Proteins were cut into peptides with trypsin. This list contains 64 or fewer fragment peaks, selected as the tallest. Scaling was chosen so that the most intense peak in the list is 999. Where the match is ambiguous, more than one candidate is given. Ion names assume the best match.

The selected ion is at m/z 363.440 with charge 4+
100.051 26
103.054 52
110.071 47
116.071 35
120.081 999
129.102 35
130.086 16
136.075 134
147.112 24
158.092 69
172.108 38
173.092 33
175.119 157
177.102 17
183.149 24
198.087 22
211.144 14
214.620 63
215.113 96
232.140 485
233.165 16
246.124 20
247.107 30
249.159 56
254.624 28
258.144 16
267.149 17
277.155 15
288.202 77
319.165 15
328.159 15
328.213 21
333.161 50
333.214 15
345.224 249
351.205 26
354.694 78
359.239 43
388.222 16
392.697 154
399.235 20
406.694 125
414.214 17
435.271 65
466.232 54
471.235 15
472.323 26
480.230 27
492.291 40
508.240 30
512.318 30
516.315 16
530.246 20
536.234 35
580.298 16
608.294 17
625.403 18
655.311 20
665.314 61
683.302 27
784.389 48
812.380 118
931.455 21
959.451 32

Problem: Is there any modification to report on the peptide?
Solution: The answer is no.

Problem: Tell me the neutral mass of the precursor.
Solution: 1449.731 Da. Working: subtract the proton mass 1.00728 from the m/z, then multiply by 4.

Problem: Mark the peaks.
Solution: 175.119 y1 | 232.140 y2 | 345.224 y3 | 492.291 y4 | 277.155 b2 | 414.214 b3 | 471.235 b4 | 608.294 b5 | 665.314 b6 | 333.161 b6++ | 812.380 b7 | 406.694 b7++ | 959.451 b8 | 480.230 b8++ | 158.092 y1-NH3 | 215.113 y2-NH3 | 249.159 a2 | 580.298 a5 | 784.389 a7 | 931.455 a8 | 110.071 imm(H) | 120.081 imm(F) | 136.075 imm(Y)

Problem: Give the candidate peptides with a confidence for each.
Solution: YLHGHGFFFIGR
ID confidence: 0.99
Other contenders: none

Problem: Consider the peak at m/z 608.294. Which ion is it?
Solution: That's b5 at m/z 608.294, in other words the first 5 residues (YLHGH), charge 1+.